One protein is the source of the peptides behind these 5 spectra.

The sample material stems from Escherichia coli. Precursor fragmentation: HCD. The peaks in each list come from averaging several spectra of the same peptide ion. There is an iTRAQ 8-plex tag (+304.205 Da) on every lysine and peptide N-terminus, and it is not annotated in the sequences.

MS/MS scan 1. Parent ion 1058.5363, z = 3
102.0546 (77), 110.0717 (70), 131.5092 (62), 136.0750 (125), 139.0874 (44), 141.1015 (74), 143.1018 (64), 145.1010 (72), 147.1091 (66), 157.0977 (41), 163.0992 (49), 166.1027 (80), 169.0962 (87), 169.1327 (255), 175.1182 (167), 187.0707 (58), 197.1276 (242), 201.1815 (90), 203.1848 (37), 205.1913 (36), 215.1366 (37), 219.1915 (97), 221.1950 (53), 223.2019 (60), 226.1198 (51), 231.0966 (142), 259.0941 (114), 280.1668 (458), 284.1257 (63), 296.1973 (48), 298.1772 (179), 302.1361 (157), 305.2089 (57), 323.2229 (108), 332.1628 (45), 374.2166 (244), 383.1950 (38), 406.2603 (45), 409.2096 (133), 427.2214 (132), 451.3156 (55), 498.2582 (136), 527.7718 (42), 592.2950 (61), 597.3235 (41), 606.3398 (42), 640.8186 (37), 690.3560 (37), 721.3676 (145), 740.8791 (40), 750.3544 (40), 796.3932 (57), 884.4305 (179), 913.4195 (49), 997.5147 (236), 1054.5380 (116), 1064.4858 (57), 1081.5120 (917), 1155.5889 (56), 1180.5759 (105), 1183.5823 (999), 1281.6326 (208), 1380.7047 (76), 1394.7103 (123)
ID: TAEDYLGEPVTEAVITVPAYFNDAQR
Estimated probability: 99%
Fragment matches: 175.1182 y1; 374.2166 y3; 750.3544 y6; 913.4195 y7; 1081.5120 y9; 1180.5759 y10; 1281.6326 y11; 1394.7103 y12; 406.2603 b1; 606.3398 b3; 721.3676 b4; 884.4305 b5; 997.5147 b6; 1054.5380 b7; 1183.5823 b8; 1064.4858 y9-NH3; 1155.5889 a8; 141.1015 internal PA-CO; 169.0962 internal PA; 169.1327 internal PV-CO; 187.0707 internal GE; 197.1276 internal PV; 215.1366 internal IT; 231.0966 internal TE; 280.1668 internal PVT-H2O; 284.1257 internal GEP; 298.1772 internal PVT; 302.1361 internal TEA; 332.1628 internal PAY; 383.1950 internal GEPV; 427.2214 internal EPVT; 498.2582 internal PVTEA; 597.3235 internal PVTEAV; 102.0546 Imm-E; 136.0750 Imm-Y; 305.2089 whole tag

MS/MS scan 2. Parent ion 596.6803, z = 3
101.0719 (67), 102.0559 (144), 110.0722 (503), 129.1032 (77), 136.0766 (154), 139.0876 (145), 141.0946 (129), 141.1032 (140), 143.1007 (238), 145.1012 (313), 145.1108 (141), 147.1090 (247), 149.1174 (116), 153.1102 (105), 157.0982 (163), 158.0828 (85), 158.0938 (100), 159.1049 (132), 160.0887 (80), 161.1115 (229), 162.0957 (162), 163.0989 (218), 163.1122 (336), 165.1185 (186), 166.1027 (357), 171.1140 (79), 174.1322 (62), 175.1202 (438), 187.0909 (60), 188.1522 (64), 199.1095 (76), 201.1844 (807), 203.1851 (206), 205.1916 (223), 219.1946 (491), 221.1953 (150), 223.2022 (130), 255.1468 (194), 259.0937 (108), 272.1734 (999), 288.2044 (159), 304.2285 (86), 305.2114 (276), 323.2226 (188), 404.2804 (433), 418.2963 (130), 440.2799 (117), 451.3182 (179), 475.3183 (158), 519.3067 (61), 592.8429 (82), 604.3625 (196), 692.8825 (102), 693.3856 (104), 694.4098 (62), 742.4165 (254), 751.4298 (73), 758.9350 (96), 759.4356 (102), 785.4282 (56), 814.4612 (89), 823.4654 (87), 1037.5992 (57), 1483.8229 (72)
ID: VAEFFGKEPR
Estimated probability: 99%
Fragment matches: 175.1202 y1; 272.1734 y2; 1037.5992 y6; 519.3067 y6++; 592.8429 y7++; 692.8825 y9++; 404.2804 b1; 475.3183 b2; 604.3625 b3; 751.4298 b4; 694.4098 b7++; 758.9350 b8++; 158.0938 y1-NH3; 255.1468 y2-NH3; 102.0559 Imm-E; 305.2114 whole tag; 693.3856 y9++ isotope; 759.4356 b8++ isotope

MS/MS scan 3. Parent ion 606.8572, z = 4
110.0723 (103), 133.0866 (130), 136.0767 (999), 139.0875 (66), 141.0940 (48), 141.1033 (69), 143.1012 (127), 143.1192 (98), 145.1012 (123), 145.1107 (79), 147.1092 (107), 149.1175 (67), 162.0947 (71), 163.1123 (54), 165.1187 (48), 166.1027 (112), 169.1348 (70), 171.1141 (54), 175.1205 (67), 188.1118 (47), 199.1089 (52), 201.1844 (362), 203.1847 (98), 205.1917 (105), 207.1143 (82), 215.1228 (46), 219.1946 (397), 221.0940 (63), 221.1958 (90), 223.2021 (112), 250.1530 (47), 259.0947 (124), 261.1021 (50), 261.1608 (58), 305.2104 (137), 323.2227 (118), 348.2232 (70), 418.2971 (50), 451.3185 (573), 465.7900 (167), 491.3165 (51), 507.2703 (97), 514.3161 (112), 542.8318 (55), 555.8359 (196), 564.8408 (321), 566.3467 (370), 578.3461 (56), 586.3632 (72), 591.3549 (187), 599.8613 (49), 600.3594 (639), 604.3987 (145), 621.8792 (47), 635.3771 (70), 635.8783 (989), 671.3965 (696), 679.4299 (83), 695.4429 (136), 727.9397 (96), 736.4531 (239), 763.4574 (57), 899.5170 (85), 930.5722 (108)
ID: RIINEPTAAALAYGLDK
Estimated probability: 99%
Fragment matches: 451.3185 y1; 566.3467 y2; 679.4299 y3; 736.4531 y4; 899.5170 y5; 930.5722 b5; 465.7900 b5++; 514.3161 b6++; 564.8408 b7++; 600.3594 b8++; 635.8783 b9++; 671.3965 b10++; 727.9397 b11++; 763.4574 b12++; 555.8359 b7-H2O++; 591.3549 b8-H2O++; 143.1192 internal GL-CO; 171.1141 internal GL; 199.1089 internal PT; 221.0940 internal YG; 136.0767 Imm-Y; 305.2104 whole tag

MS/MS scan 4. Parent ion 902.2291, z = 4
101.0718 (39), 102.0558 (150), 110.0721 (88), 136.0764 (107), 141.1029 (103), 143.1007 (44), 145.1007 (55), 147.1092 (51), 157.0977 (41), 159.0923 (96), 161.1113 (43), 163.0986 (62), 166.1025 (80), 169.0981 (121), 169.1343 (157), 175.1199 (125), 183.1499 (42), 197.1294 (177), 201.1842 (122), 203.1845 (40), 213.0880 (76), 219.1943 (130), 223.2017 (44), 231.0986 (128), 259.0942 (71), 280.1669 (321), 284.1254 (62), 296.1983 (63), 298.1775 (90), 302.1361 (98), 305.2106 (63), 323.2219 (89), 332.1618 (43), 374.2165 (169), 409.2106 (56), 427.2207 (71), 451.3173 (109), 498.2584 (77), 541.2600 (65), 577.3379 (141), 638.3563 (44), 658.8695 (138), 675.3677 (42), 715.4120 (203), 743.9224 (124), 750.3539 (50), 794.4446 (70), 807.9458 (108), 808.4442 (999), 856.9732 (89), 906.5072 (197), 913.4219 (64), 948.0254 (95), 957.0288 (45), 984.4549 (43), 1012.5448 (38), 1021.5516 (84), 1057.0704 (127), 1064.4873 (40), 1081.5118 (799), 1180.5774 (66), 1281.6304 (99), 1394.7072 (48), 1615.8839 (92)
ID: KTAEDYLGEPVTEAVITVPAYFNDAQR
Estimated probability: 99%
Fragment matches: 175.1199 y1; 374.2165 y3; 750.3539 y6; 913.4219 y7; 984.4549 y8; 1081.5118 y9; 541.2600 y9++; 1180.5774 y10; 1281.6304 y11; 1394.7072 y12; 577.3379 b5++; 658.8695 b6++; 715.4120 b7++; 743.9224 b8++; 1615.8839 b9; 808.4442 b9++; 856.9732 b10++; 906.5072 b11++; 957.0288 b12++; 1021.5516 b13++; 1057.0704 b14++; 1064.4873 y9-NH3; 948.0254 b12-H2O++; 1012.5448 b13-H2O++; 141.1029 internal PA-CO; 169.0981 internal PA; 169.1343 internal PV-CO; 197.1294 internal PV; 213.0880 internal TE-H2O; 231.0986 internal TE; 280.1669 internal PVT-H2O; 284.1254 internal GEP; 298.1775 internal PVT; 302.1361 internal TAE; 332.1618 internal PAY; 427.2207 internal EPVT; 498.2584 internal PVTEA; 101.0718 Imm-Q; 102.0558 Imm-E; 136.0764 Imm-Y; 305.2106 whole tag

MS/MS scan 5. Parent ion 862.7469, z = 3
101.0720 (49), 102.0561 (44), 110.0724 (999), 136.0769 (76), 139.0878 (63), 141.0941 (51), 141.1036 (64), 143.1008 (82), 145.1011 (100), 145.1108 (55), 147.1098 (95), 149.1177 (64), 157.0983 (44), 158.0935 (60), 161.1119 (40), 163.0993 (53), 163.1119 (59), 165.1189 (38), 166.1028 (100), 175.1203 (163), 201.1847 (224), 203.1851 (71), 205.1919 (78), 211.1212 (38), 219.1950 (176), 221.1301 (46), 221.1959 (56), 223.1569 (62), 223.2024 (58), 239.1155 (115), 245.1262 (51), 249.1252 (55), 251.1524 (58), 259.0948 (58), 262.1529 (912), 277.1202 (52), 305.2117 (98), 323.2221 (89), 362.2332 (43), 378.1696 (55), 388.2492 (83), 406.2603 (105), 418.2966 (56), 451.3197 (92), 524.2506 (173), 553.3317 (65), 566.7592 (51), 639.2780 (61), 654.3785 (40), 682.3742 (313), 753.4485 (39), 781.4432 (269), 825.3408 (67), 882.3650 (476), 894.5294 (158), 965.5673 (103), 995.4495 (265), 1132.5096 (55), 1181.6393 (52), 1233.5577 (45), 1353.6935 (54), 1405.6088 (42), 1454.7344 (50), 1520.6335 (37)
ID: TFEVLATN[Deamidated]GDTHLGGEDFDSR
Estimated probability: 99%
Fragment matches: 175.1203 y1; 262.1529 y2; 524.2506 y4; 639.2780 y5; 825.3408 y7; 882.3650 y8; 995.4495 y9; 1132.5096 y10; 566.7592 y10++; 1233.5577 y11; 1405.6088 y13; 1520.6335 y14; 406.2603 b1; 553.3317 b2; 682.3742 b3; 781.4432 b4; 894.5294 b5; 965.5673 b6; 1181.6393 b8; 1353.6935 b10; 1454.7344 b11; 158.0935 y1-NH3; 245.1262 y2-NH3; 654.3785 a3; 753.4485 a4; 211.1212 internal TH-CO; 223.1569 internal HL-CO; 239.1155 internal TH; 249.1252 internal FE-CO; 251.1524 internal HL; 277.1202 internal FE; 102.0561 Imm-E; 110.0724 Imm-H; 305.2117 whole tag

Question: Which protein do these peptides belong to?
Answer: Chaperone protein DnaK (dnaK, P0A6Y8).

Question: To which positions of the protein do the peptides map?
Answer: KTAEDYLGEPVTEAVITVPAYFNDAQR (125-151), TAEDYLGEPVTEAVITVPAYFNDAQR (126-151), RIINEPTAAALAYGLDK (167-183), TFEVLATNGDTHLGGEDFDSR (215-235), VAEFFGKEPR (353-362).

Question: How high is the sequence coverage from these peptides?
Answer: The coverage comes to 75 of 638 residues, or 12%.